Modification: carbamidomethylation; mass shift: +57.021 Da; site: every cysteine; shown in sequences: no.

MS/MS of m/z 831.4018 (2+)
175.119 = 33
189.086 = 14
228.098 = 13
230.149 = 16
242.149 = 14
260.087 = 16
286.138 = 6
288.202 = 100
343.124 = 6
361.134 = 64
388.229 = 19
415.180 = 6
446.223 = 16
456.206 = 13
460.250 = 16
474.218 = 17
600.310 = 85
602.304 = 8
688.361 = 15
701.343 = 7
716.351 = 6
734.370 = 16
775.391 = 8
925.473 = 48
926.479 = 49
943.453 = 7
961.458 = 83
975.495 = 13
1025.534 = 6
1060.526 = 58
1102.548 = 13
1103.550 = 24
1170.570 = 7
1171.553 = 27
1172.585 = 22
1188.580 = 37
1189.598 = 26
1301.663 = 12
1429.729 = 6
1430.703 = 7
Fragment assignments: 175.119 [y1 +R], 288.202 [y2 +I], 460.250 [y4 +GD], 688.361 [y6 +VE], 775.391 [y7 +S], 961.458 [y9 +EG], 1060.526 [y10 +V], 1188.580 [y11 +Q], 1301.663 [y12 +I], 189.086 [b2 +TS], 361.134 [b4 +GD], 474.218 [b5 +I], 701.343 [b7 +QV], 943.453 [y9-18], 1170.570 [y11-18], 1171.553 [y11-17], 228.098 [b3-18], 343.124 [b4-18], 456.206 [b5-18], 446.223 [a5], 242.149 [int IQ], 260.087 [int SGD], 286.138 [int GDI], 415.180 [int EGDI]
Suggested sequence: TSGDIQVEGSVEGDIR, very strong, 99%
Mods: none | Theoretical neutral mass: 1660.7904 Da | Precursor error: -0.8 ppm | Share of listed intensity explained: 62% | From protein: Uncharacterized protein (SPO2231, Q5LR98) | Protein positions: 60-75 | Organism: Ruegeria pomeroyi | Order not fixed by the main ion series: T1-S2, G3-D4, E8-G9, V11-E12, G13-D14
Looks chimeric with: TKEEFVPIDPDNVR [z=2] - 230.149 [b2], 388.229 [y3], 600.310 [y5], 734.370 [b6], 925.473 [y8]

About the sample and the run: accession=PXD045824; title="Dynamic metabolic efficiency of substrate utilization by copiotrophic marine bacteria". The study's record names Alteromonas macleodii and Ruegeria pomeroyi DSS-3. Recorded for this sample: strain: DSS-3; material: cells; medium: acetate. Digestion protease: trypsin. Instrument: Orbitrap Fusion.